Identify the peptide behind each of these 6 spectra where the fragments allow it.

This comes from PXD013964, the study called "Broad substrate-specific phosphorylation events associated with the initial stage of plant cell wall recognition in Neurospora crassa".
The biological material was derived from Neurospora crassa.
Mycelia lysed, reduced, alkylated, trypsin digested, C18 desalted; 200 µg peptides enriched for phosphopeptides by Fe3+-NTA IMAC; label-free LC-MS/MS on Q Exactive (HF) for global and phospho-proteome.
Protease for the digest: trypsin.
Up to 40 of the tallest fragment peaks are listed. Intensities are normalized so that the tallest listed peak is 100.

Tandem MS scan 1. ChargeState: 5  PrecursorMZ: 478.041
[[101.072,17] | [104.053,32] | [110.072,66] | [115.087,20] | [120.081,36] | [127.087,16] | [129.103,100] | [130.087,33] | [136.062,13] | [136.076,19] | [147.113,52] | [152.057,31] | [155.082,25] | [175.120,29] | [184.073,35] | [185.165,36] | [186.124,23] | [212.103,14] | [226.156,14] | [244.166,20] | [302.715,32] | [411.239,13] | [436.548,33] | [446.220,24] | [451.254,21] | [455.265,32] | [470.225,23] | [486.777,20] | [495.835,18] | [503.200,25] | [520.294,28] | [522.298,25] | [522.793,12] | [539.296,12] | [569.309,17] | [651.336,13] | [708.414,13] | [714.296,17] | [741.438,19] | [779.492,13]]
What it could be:
  KNS[Phospho]VAGPGPNAAAQAAVTAAMRPR (90%)
Theoretical neutral mass: 2385.1737 Da | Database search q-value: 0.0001 | Species: Neurospora crassa
Peaks accounted for: Imm-Q = 101.072 | Imm-M = 104.053 | y1 = 175.120 | b4-H3PO4 = 411.239 | y8^2 = 451.254 | y9^2 = 486.777 | y10^2 = 522.298 | b6-H3PO4 = 539.296

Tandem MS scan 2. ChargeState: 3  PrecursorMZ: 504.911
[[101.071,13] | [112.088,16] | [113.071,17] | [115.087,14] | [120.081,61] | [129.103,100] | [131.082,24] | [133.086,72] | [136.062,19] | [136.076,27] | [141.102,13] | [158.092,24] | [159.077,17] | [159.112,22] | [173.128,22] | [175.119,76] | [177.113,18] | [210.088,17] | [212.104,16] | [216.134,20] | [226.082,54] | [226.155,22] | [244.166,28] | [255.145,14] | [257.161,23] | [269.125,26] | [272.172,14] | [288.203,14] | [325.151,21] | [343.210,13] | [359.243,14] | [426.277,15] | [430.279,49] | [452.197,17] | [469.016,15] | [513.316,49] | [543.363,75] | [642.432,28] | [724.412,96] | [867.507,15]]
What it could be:
  ASS[Phospho]FTSKPNPQLR (55%)
  ASSFT[Phospho]SKPNPQLR (15%)
  ASSFTS[Phospho]KPNPQLR (10%)
  AS[Phospho]SFTSKPNPQLR (5%)
Species: Neurospora crassa
Peaks accounted for (best match): Imm-Q = 101.071 | Imm-R-NH3 = 112.088 | Imm-F = 120.081 | a2 = 131.082 | y1-NH3 = 158.092 | b2 = 159.077 | y1 = 175.119 | y4^2 = 257.161 | y2 = 288.203 | y4 = 513.316 | y6 = 724.412

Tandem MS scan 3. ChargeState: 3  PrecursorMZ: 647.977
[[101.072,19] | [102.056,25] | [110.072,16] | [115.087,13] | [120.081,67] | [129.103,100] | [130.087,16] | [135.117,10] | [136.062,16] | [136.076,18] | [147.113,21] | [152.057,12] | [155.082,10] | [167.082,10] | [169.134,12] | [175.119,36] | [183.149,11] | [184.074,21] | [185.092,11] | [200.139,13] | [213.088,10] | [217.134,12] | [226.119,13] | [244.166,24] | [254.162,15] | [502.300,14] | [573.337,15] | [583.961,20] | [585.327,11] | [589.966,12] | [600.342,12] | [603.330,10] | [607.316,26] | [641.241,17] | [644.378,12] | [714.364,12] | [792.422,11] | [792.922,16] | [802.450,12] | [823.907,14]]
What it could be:
  KLDEVEQAEGTAAAS[Phospho]SKK (60%)
  KLDEVEQAEGTAAASS[Phospho]KK (30%)
Species: Neurospora crassa
Peaks accounted for (best match): Imm-Q = 101.072 | Imm-E = 102.056 | y1-H2O = 129.103 | y1-NH3 = 130.087 | y1 = 147.113 | y5-H3PO4 = 502.300 | y6-H3PO4 = 573.337 | b5 = 585.327 | y7-H3PO4 = 644.378 | b6 = 714.364 | y9-H3PO4 = 802.450

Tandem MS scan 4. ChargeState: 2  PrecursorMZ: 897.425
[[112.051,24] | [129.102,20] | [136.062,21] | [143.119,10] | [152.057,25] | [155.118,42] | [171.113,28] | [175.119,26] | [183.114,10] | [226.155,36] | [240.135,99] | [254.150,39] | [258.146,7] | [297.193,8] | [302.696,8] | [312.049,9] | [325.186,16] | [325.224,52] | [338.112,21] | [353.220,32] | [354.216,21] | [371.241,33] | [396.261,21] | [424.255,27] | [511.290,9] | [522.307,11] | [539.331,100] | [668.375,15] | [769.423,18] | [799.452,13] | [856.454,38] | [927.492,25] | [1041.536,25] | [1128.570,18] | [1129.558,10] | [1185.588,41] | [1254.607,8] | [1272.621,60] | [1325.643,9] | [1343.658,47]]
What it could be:
  VAS[Phospho]IASGSNASTEPAPVR (99%)
Theoretical neutral mass: 1792.8357 Da | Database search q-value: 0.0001 | Species: Neurospora crassa
Peaks accounted for: a2 = 143.119 | b2 = 171.113 | y1 = 175.119 | b3-H3PO4 = 240.135 | b3 = 338.112 | b4-H3PO4 = 353.220 | y3-NH3 = 354.216 | y3 = 371.241 | b5-H3PO4 = 424.255 | b6-H3PO4 = 511.290 | y5-NH3 = 522.307 | y5 = 539.331 | y6 = 668.375 | y7 = 769.423 | y8 = 856.454 | y9 = 927.492 | y10 = 1041.536 | y11 = 1128.570 | y12 = 1185.588 | b14-H3PO4 = 1254.607 | y13 = 1272.621 | b15-H3PO4 = 1325.643 | y14 = 1343.658

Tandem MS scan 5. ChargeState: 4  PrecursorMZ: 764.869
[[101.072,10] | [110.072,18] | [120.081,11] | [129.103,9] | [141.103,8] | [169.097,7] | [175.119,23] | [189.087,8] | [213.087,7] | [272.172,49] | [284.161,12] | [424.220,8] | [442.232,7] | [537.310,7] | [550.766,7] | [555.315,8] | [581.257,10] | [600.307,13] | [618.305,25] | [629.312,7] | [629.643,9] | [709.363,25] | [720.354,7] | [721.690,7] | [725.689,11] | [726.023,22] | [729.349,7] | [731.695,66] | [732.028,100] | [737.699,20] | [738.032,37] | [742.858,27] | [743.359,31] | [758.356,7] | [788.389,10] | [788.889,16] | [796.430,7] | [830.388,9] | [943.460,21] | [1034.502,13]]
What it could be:
  TSIASIASTIQPPDGVDLSAPAHETTGS[Phospho]PR (75%)
  TSIASIASTIQPPDGVDLSAPAHETT[Phospho]GSPR (5%)
  TSIASIASTIQPPDGVDLSAPAHET[Phospho]TGSPR (5%)
Species: Neurospora crassa
Peaks accounted for (best match): Imm-Q = 101.072 | Imm-H = 110.072 | y1 = 175.119 | b2 = 189.087 | y2 = 272.172 | b3-H2O = 284.161 | b5-H2O = 442.232 | b6-H2O = 555.315 | PPDGVD internal = 581.257 | y6-H3PO4 = 600.307 | y7-H3PO4 = 729.349 | y16-H3PO4^2 = 788.889 | y19-H3PO4^2 = 943.460 | y10-H3PO4 = 1034.502

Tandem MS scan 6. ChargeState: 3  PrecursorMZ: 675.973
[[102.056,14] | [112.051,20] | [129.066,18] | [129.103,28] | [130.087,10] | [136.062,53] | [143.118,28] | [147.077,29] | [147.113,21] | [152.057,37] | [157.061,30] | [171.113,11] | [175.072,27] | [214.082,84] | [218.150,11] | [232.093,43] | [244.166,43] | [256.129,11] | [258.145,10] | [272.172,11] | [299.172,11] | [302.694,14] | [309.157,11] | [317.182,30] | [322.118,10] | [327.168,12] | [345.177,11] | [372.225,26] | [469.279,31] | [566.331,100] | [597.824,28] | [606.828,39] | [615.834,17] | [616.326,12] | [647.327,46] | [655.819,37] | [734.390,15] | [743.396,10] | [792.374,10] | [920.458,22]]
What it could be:
  SSGLSSVPASRPS[Phospho]S[Phospho]PPPGAK (25%)
  SSGLSSVPAS[Phospho]RPSS[Phospho]PPPGAK (20%)
  SSGLSS[Phospho]VPASRPSS[Phospho]PPPGAK (20%)
  SSGLSS[Phospho]VPASRPS[Phospho]SPPPGAK (5%)
Peaks accounted for (best match): GA internal = 129.066 | y1-H2O = 129.103 | y1-NH3 = 130.087 | GL-CO internal = 143.118 | a2 = 147.077 | y1 = 147.113 | b2-H2O = 157.061 | GL internal = 171.113 | b2 = 175.072 | b3-H2O = 214.082 | y2 = 218.150 | b3 = 232.093 | PAS internal = 256.129 | y3-NH3 = 258.145 | a4 = 317.182 | b4-H2O = 327.168 | b4 = 345.177 | y4 = 372.225 | y5 = 469.279 | y6 = 566.331 | y13-H3PO4^2 = 655.819